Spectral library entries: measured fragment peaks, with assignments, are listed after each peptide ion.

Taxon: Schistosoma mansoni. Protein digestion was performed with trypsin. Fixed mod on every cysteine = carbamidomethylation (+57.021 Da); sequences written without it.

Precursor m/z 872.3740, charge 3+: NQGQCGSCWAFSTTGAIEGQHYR
186.09[10.1]
190.05[9.3]
197.13[7.0]
199.07[7.7]
199.18[32.4]
201.12[12.7]
209.06[9.9]
213.09[7.1]
215.14[11.5]
216.10[14.5]
217.08[8.3]
225.10[8.8] <b2-H2O+>
226.08[25.7] <b2-NH3+>
227.17[11.9]
229.12[7.6]
243.11[23.8] <b2+>
243.13[9.2]
245.08[11.2]
258.14[8.1]
261.16[7.0]
283.10[9.0] <b3-NH3+>
288.20[30.9]
290.15[57.8]
296.13[8.7]
297.12[9.0]
300.13[14.1]
338.18[14.5] <y2+>
342.20[6.2]
344.14[17.1]
369.18[15.6]
387.20[12.0]
405.17[10.5]
411.16[11.7] <b4-NH3+>
429.17[7.7]
442.19[6.6]
443.22[6.3] <y7-NH3++>
451.23[8.4]
458.22[10.6] <y3-NH3+>
460.25[9.8]
475.24[10.9] <y3+>
524.25[11.6]
542.26[11.2]
568.24[7.9]
591.29[11.1]
603.30[6.7] <y4+>
605.25[6.8]
660.32[78.3] <y5+>
669.29[13.6]
731.33[9.1]
739.32[17.8]
768.25[10.5]
772.35[10.6]
779.37[11.7]
789.36[75.6] <y6+>
799.34[9.1]
800.32[17.2]
838.42[17.9]
840.91[7.7]
854.35[13.7]
874.47[8.9]
887.42[11.7]
902.45[42.8] <y7+>
932.49[17.7]
955.40[27.6]
962.41[9.6]
963.39[36.9]
973.49[17.5] <y8+>
989.51[28.8]
1013.49[8.9] <y9-NH3+>
1030.51[95.7] <y9+>
1068.47[12.6]
1069.50[6.3]
1074.43[12.6]
1090.55[35.9]
1091.47[18.0]
1131.56[72.1] <y10+>
1184.53[14.2]
1197.52[14.1]
1201.59[10.6]
1209.45[8.0]
1218.62[20.8]
1219.60[11.6]
1220.49[13.4]
1232.60[29.2] <y11+>
1233.62[21.4]
1234.61[8.3]
1307.51[17.5]
1319.64[91.9] <y12+>
1355.67[20.6]
1386.62[18.2]
1403.59[10.0]
1404.57[100.0]
1410.59[7.9]
1442.70[14.0]
1458.61[26.1]
1466.70[76.2] <y13+>
1519.60[31.6]
1537.75[41.8] <y14+>
1539.73[9.8]
1724.81[8.6]
Conf.: very strong

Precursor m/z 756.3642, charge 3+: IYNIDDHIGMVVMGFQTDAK
159.09[5.6]
169.13[11.1]
181.06[3.5]
181.73[3.6]
183.11[4.2]
183.15[5.4]
184.55[3.7]
191.55[3.5]
192.86[3.4]
197.13[8.2]
198.62[13.0]
198.64[6.8]
200.14[22.9] <y2-H2O+>
203.12[4.8]
218.15[30.6] <y2+>
223.16[5.7]
227.18[3.8]
228.13[8.2] <int NI>
249.16[74.1] <a2+>
253.09[4.8] <int DH>
276.13[5.9] <int FQ>
277.16[15.5] <b2+>
278.11[10.7] <int YN>
298.18[4.4]
303.50[6.3]
333.16[4.5] <int GFQ>
333.18[6.4] <y3+>
346.12[8.3]
368.12[7.1] <int DDH>
391.20[20.2] <b3+>
399.08[6.3]
399.13[12.1]
399.18[7.9]
399.30[4.4]
434.23[22.9] <y4+>
447.23[5.7]
452.37[4.9]
453.21[6.2]
481.20[8.5] <int IDDH>
544.28[5.3] <y5-H2O+>
545.25[6.1] <y5-NH3+>
567.25[5.5]
595.25[23.0]
631.27[5.3]
643.35[6.5]
670.27[5.2]
708.34[14.5]
710.91[6.5]
730.31[6.6]
758.31[8.3]
766.37[89.0] <y7+>
828.35[5.6]
843.40[6.7] <a7+>
871.40[10.3] <b7+>
879.37[10.1]
896.39[11.0]
897.41[100.0] <y8+>
908.47[12.1]
945.82[6.0]
984.48[7.4] <b8+>
995.45[7.9]
996.48[75.7] <y9+>
1041.50[12.8] <b9+>
1095.55[13.8] <y10+>
1096.55[15.4] <y10+ M+1>
1172.54[40.9] <b10+>
1271.61[25.0] <b11+>
1283.61[34.6] <y12+>
1284.61[37.3] <y12+ M+1>
1397.69[10.6]
1452.07[8.9]
1519.81[8.7]
1596.49[38.4]
2129.51[10.6]
2276.19[14.6]
Conf.: very strong

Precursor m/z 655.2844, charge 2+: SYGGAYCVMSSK
101.07[15.4]
102.06[6.8]
110.07[38.0]
112.63[6.7]
120.08[13.3]
128.15[4.5]
129.10[26.3] <y1-H2O+>
130.09[6.2] <y1-NH3+>
136.08[30.7] <Y immonium>
147.11[7.0] <y1+>
157.06[4.1]
170.61[4.5]
175.12[10.2]
176.29[4.0]
178.09[4.3]
192.92[4.4]
198.49[11.5]
198.50[16.7]
206.47[4.3]
216.10[13.5]
223.11[100.0] <a2+>
242.15[5.3]
288.33[5.7]
294.75[5.4]
301.15[5.8]
303.50[6.0]
311.13[51.5]
321.18[8.2] <y3+>
347.21[6.7]
379.16[7.1]
399.78[27.4]
399.81[9.3]
399.96[6.4]
452.22[9.7] <y4+>
458.20[7.1]
526.83[7.6]
545.52[7.5]
610.29[8.4]
635.31[35.5]
647.20[7.6]
706.35[8.6]
711.32[12.0] <y6+>
763.37[15.3]
811.96[9.5]
819.43[14.9]
828.04[10.7]
834.41[11.4]
874.38[12.2] <y7+>
932.52[12.3]
943.90[11.6]
1059.45[27.3] <y10+>
Conf.: very strong

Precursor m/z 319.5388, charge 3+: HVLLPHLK
69.07[3.5]
70.07[32.2] <P immonium>
72.08[9.9] <V immonium>
84.04[3.2]
84.08[22.4] <K-NH3 immonium>
86.10[100.0] <L/I immonium>
88.04[3.0]
102.09[5.5]
110.07[25.8] <H immonium>
112.09[2.5]
120.08[23.8]
123.12[2.5]
129.10[18.6] <y1-H2O+>
130.09[10.4] <y1-NH3+>
136.08[7.5]
141.10[2.9]
147.11[21.6] <y1+>
157.13[4.9]
166.06[4.3]
169.10[2.6]
169.13[2.3]
173.10[2.2]
173.13[7.6]
175.12[16.8]
183.11[1.7]
195.09[2.1]
199.18[5.5]
201.12[6.9]
204.13[1.6]
207.11[2.3]
209.14[3.2] <a2+>
217.14[1.2]
219.63[2.2]
223.16[3.3] <int HL-CO>
225.10[1.1]
228.14[3.2]
229.13[1.3]
229.17[2.4]
231.13[2.3]
235.12[8.7] <int PH>
237.13[4.0] <b2+>
245.13[1.5]
245.17[1.3]
251.15[5.0] <int HL>
255.16[3.3]
260.20[3.3] <y2+>
263.15[1.8]
279.05[1.6]
288.20[2.0]
294.18[1.3]
297.06[5.1]
301.14[2.7]
311.66[2.0]
315.18[2.5]
332.21[7.0] <b3-H2O+>
350.22[2.7] <b3+>
359.22[3.2]
375.23[4.9]
381.21[2.0]
393.22[1.1]
397.26[1.3] <y3+>
409.21[1.1]
413.20[1.8]
472.32[1.2]
487.32[2.3]
490.26[1.1]
494.31[1.3] <y4+>
509.31[1.0]
523.30[2.5]
524.26[1.4]
Conf.: very strong

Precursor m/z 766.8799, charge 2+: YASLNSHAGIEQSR
110.07[75.8] <H immonium>
112.09[13.0] <R-NH3 immonium>
116.07[8.3]
120.08[32.3]
126.05[6.2]
129.10[86.2]
130.09[22.7]
136.08[100.0] <Y immonium>
138.05[11.9]
147.11[52.5]
159.08[11.4] <int AS>
171.08[14.8]
173.13[26.0] <int SL-CO>
175.12[98.7] <y1+>
183.11[6.2] <int SL-H2O>
185.09[12.1]
187.11[10.4]
187.14[14.5]
197.13[8.5]
201.12[26.8] <int SL>
207.11[29.4] <a2+>
209.10[7.1] <int HA>
213.09[7.0]
215.10[14.4]
215.14[22.2]
228.13[8.0] <int LN>
229.12[16.6]
235.11[47.4] <b2+>
242.11[11.0]
242.15[8.5] <int AGI>
244.09[6.2]
246.18[14.1]
257.12[9.9]
260.20[6.1]
262.15[11.5] <y2+>
286.14[28.1]
288.20[9.1]
294.18[9.3]
298.18[6.1]
304.13[32.0] <b3-H2O+>
315.17[32.3] <int SLN>
319.17[6.2]
321.16[10.3]
322.14[29.0] <b3+>
322.19[12.3]
344.18[13.4]
357.18[47.0]
371.24[7.0]
390.21[23.8] <y3+>
409.24[6.5]
422.17[6.4]
449.23[16.3] <y8++>
474.24[7.8]
493.25[7.2]
503.29[11.4]
515.28[7.1]
519.25[20.7] <y4+>
521.24[24.7]
533.24[6.2]
604.34[10.7]
649.99[16.3]
653.91[5.9]
663.52[6.5]
664.50[6.1]
665.85[9.9]
667.97[11.6]
675.61[9.4]
685.02[7.5]
685.33[20.7] <y13++>
686.20[11.5]
688.77[13.5]
689.36[83.6] <y6+>
690.72[6.4]
693.78[7.5]
704.41[32.3]
706.07[9.7]
721.09[9.0]
729.90[10.8]
736.98[6.2]
743.90[8.8]
745.36[6.3]
750.03[8.1]
752.06[6.5]
757.86[5.9] <p-H2O++>
758.38[20.5]
760.39[98.5] <y7+>
774.35[21.2]
821.49[7.5]
897.46[33.0] <y8+>
898.45[20.8]
937.53[5.9]
984.48[52.4] <y9+>
1079.52[6.2]
1080.51[9.2] <y10-H2O+>
1098.53[28.4] <y10+>
1099.51[16.8]
1228.62[29.3]
1281.60[6.6] <y12-NH3+>
1298.65[18.6] <y12+>
1497.72[25.6]
Conf.: very strong